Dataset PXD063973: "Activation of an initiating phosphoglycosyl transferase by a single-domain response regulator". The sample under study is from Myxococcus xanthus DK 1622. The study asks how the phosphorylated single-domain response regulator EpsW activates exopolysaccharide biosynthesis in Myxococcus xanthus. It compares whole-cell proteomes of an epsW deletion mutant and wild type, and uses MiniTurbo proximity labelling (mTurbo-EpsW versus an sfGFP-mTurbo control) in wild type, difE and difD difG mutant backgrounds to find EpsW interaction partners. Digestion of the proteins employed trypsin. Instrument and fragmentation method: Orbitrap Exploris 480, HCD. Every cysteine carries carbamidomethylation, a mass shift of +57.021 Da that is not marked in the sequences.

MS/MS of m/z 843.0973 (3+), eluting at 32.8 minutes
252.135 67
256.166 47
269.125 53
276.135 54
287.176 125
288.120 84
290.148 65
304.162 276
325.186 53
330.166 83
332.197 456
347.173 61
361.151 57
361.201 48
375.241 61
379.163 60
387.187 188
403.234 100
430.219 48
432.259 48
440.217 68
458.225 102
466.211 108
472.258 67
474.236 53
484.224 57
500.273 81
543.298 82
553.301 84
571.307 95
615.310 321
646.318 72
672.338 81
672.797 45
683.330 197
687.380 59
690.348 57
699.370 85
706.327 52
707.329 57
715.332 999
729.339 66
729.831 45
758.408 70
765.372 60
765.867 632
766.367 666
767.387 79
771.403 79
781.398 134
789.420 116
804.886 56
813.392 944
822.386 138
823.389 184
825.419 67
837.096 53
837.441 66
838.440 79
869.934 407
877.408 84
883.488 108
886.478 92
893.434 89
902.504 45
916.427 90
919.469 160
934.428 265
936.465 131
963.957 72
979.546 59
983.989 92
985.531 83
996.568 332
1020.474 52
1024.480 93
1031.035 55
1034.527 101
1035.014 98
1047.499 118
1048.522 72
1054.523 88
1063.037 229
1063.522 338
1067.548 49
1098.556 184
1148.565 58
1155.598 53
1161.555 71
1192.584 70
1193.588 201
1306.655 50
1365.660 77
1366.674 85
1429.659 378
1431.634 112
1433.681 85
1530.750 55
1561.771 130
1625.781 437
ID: FALAGTEVIPVPGNHMTLIM(ox)DER (moderate, 80%) / FALAGTEVIPVPGNHM(ox)TLIMDER (very weak, 20%)
Peaks accounted for for the first candidate: internal ALA 256.166, internal PGN 269.125, internal GTE 288.120, y2+ 304.162, internal TEV 330.166, b3+ 332.197, a4+ 375.241, internal GTEV 387.187, b4+ 403.234, b6-H2O+ 543.298, y5-CH4SO+ 615.310, b7-H2O+ 672.338, y12-CH4SO++ 683.330, b7+ 690.348, y12-H2O++ 706.327, y12++ 715.332, b8-H2O+ 771.403, y14-CH4SO++ 781.398, b8+ 789.420, y14-NH3++ 804.886, y14++ 813.392, precursor-H2O+++ 837.096, y15++ 869.934, y7+ 893.434, b9+ 902.504, y16++ 919.469, y17++ 983.989, y8+ 1024.480, y18++ 1034.527, y19-NH3++ 1054.523, y19++ 1063.037, y20++ 1098.556, y9+ 1161.555, y12-CH4SO+ 1365.660, y12-CH4SO+ isotope 1366.674, y12+ 1429.659, y14+ 1625.781